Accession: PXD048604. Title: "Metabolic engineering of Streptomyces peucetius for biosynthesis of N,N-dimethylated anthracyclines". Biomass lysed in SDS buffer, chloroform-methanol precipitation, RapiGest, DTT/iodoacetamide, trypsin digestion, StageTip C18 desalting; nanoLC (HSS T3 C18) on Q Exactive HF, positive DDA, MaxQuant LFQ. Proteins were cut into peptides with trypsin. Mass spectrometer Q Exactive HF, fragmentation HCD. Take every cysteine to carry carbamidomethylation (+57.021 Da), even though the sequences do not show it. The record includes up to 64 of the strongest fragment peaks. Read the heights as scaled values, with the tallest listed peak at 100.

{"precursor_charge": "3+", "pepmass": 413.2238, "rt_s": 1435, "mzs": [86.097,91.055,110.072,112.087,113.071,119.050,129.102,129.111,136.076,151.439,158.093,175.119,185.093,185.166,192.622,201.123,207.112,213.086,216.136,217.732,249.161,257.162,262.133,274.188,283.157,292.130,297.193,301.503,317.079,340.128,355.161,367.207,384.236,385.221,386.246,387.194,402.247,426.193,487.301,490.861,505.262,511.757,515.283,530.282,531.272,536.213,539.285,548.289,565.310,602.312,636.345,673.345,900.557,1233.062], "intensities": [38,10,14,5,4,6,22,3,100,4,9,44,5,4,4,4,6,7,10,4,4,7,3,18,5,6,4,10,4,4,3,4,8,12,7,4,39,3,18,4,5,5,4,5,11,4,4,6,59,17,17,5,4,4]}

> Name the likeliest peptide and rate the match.
  SKVTDAAYQVR	firm

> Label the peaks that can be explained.
175.12 is y1, 274.19 is y2, 402.25 is y3, 565.31 is y4, 283.16 is y4(2+), 636.35 is y5, 216.14 is b2, 531.27 is b5, 602.31 is b6, 673.35 is b7, 158.09 is y1-NH3, 257.16 is y2-NH3, 384.24 is y3-H2O, 385.22 is y3-NH3, 548.29 is y4-NH3, 297.19 is b3-H2O, 201.12 is int(VT), 292.13 is int(YQ), 112.09 is imm(R-NH3), 136.08 is imm(Y)

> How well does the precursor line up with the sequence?
The calculated value is m/z 413.2227, and the resulting error is +2.7 ppm.

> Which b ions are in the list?
b2, b5, b6 and b7.

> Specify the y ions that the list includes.
y1, y2, y3, y4 and y5.

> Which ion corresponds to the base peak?
The ion imm(Y) accounts for m/z 136.076: the immonium ion of tyrosine.